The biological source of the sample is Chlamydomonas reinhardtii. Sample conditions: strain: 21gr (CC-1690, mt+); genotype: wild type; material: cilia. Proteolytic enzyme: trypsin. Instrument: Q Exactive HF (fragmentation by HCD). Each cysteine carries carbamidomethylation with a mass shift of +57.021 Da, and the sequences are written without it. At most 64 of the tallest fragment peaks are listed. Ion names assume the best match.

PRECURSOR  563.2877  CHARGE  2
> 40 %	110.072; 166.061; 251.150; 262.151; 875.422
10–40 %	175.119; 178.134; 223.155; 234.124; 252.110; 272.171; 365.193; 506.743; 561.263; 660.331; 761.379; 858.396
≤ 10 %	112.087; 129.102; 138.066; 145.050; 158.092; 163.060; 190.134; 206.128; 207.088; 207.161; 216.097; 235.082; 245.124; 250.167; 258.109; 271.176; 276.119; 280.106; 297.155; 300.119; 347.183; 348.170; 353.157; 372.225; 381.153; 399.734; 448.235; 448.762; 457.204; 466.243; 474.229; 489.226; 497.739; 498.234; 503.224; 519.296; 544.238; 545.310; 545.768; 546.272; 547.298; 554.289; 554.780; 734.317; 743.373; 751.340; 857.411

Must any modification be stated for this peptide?
None.

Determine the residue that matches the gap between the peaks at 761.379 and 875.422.
A residue mass of 114.043, that of asparagine (N), matches the observed gap of 114.043.

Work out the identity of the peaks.
110.072 -> imm(H); 112.087 -> imm(R-NH3); 158.092 -> y1-NH3; 175.119 -> y1; 216.097 -> int NT; 223.155 -> a2; 245.124 -> y2-NH3; 251.150 -> b2; 252.110 -> int HN; 262.151 -> y2; 300.119 -> int SPD; 347.183 -> b3-H2O; 348.170 -> b3-NH3; 353.157 -> int HNT; 365.193 -> b3; 448.235 -> b4-H2O; 457.204 -> y4-NH3; 466.243 -> b4; 474.229 -> y4; 497.739 -> y9-H2O 2+; 498.234 -> y9-NH3 2+; 506.743 -> y9 2+; 544.238 -> y5-NH3; 547.298 -> b5-H2O; 561.263 -> y5; 660.331 -> y6; 743.373 -> y7-H2O; 761.379 -> y7; 857.411 -> y8-H2O; 858.396 -> y8-NH3; 875.422 -> y8

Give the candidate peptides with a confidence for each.
LHNTVSPDSR [99%]

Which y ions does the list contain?
y1, y2, y4, y5, y6, y7, y8 and y9.

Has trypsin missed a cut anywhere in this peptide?
There are none.

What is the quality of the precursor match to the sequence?
Calc. m/z 563.2860, error +3.0 ppm.